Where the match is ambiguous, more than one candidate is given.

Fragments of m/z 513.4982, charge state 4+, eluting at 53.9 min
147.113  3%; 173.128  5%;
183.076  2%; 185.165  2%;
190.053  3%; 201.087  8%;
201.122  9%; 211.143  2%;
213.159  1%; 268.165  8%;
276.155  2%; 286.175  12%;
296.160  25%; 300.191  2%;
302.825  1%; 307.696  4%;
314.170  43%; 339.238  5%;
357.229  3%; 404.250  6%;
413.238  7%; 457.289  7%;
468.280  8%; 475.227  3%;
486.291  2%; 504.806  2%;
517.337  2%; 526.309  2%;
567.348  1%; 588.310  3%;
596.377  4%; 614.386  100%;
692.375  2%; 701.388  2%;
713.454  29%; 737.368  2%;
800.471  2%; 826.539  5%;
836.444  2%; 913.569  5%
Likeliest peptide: (ac)-M(ox)ESDFYLRYYVGHKGK
Estimated confidence: 0.90
Mods: acetylation on the N-terminus and oxidation on M1
Intensity explained: 3%
Bonds covered: 4 of 15
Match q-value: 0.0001
Protein's organism: Mus musculus
Measured neutral mass: 2049.964 Da
Stretches of unproven order: E2-F5, Y6-V11, G12-G15
Peak assignments:
y1	147.11
b1	190.05
y5	526.31
y11^2	692.38

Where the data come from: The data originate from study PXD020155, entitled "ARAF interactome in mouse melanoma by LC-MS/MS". Sample organism: Mus musculus. The sample: strain: NRAS-mutated mouse melanoma cells; material: cultured melanoma cells; medium: HAM F-12 with 10% fetal bovine serum; extract: anti-ARAF immunoprecipitation, on-bead tryptic digest. Proteins were cut into peptides with trypsin. Mass spectrometer Q Exactive HF-X, fragmentation HCD.